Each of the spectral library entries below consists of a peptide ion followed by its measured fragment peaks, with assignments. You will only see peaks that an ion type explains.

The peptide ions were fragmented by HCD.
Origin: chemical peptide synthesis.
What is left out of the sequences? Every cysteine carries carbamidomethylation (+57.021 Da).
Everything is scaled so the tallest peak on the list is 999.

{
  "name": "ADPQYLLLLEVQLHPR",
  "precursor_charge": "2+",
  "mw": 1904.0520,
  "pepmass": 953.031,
  "m_z": [175.12, 226.12, 272.17, 409.23, 575.24, 688.33, 749.44, 801.41, 860.00, 878.48, 914.50, 991.57, 1104.65, 1156.63, 1217.74, 1330.83],
  "I": [78, 342, 494, 296, 379, 392, 285, 333, 999, 441, 294, 812, 556, 148, 540, 210],
  "assignment": ["y1", "PQ internal", "y2", "y3", "b5", "b6", "y6", "b7", "y14^2", "y7", "b8", "y8", "y9", "b10", "y10", "y11"]
}
Match probability: 0.99

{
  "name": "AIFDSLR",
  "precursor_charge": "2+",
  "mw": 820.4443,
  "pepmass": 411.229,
  "m_z": [120.08, 157.13, 175.12, 185.13, 235.11, 263.10, 319.17, 350.14, 358.21, 375.24, 490.26, 619.32, 620.31, 637.33, 750.41],
  "I": [86, 628, 39, 148, 13, 19, 34, 12, 10, 215, 197, 12, 23, 999, 15],
  "assignment": ["immonium F", "a2", "y1", "b2", "FD-CO internal", "FD internal", "y5^2", "FDS internal", "y3-NH3", "y3", "y4", "y5-H2O", "y5-NH3", "y5", "y6"]
}
Match probability: 0.99